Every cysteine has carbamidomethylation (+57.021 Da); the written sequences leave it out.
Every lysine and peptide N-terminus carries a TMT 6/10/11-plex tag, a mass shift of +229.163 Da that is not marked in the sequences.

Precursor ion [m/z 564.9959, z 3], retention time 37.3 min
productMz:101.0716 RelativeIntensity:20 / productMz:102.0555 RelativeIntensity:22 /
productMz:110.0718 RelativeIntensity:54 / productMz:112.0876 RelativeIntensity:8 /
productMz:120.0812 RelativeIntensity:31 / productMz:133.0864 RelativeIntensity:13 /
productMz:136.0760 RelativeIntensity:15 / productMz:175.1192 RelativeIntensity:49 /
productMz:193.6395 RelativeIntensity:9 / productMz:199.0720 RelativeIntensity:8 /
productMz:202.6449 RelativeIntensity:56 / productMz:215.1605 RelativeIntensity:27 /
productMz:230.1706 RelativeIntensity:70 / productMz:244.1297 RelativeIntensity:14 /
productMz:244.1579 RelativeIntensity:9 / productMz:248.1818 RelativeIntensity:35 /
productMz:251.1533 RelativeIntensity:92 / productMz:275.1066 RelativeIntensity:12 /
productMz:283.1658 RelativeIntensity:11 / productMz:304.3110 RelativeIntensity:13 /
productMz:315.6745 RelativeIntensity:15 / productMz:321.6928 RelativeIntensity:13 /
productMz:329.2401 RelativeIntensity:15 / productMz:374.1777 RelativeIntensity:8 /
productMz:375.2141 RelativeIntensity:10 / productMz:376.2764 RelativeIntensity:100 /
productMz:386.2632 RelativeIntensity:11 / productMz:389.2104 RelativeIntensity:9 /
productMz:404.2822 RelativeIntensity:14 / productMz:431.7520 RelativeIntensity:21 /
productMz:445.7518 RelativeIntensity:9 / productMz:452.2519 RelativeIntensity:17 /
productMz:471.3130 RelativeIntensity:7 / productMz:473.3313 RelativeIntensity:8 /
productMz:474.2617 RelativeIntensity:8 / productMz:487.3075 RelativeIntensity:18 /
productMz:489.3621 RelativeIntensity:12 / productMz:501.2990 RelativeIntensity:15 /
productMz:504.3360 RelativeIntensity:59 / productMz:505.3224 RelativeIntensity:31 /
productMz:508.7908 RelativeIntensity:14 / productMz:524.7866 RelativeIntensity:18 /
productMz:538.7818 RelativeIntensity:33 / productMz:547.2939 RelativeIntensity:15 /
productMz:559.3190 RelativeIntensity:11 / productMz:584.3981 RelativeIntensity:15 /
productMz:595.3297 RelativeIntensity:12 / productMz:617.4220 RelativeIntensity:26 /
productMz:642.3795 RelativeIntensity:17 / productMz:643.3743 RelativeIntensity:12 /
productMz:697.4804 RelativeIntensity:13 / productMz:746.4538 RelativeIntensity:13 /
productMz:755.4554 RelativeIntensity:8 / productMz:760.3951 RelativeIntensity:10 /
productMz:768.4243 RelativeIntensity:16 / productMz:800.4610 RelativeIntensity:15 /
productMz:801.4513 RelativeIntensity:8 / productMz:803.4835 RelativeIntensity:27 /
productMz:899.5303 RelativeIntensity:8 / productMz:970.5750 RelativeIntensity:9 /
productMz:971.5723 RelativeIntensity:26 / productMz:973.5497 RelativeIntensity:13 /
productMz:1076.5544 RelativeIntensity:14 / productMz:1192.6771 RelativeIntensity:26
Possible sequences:
1) RN(deam)EFLGELQK (very strong, 99%)
Modified residues: deamidation on N2
Elemental formula: C70[13C]8H127N17[15N]2O22
Precursor error: +2.7 ppm
Bonds covered: 9 of 9
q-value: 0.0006
Measured neutral mass: 1691.966 Da
Residues whose order the peaks leave open: none
Fragment assignments: 101.07 [immonium Q] | 102.06 [immonium E] | 112.09 [immonium R-NH3] | 120.08 [immonium F] | 193.64 [b1++] | 230.17 [intact tag] | 244.16 [y2-NH3++] | 251.15 [b2++] | 315.67 [b3++] | 376.28 [y1] | 389.21 [b4++] | 445.75 [b5++] | 474.26 [b6++] | 487.31 [y2-NH3] | 501.30 [b2] | 504.34 [y2] | 538.78 [b7++] | 559.32 [parent-NH3+++] | 595.33 [b8++] | 617.42 [y3] | 746.45 [y4] | 803.48 [y5] | 899.53 [y6-NH3] | 1076.55 [b7] | 1192.68 [y8]

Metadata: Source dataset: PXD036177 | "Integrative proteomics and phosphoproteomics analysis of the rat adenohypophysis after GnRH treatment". Species sampled: Rattus norvegicus. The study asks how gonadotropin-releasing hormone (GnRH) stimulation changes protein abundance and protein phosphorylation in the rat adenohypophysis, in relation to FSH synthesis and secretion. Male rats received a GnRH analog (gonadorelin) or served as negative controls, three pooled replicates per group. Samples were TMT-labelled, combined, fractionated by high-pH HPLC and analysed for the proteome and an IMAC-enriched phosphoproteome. Sample details: material: adenohypophysis; multiplexed conditions: negative control and GnRH (gonadorelin) treated. For digestion, trypsin was used. The peptide ions were fragmented by HCD; the mass spectrometer was Q Exactive HF.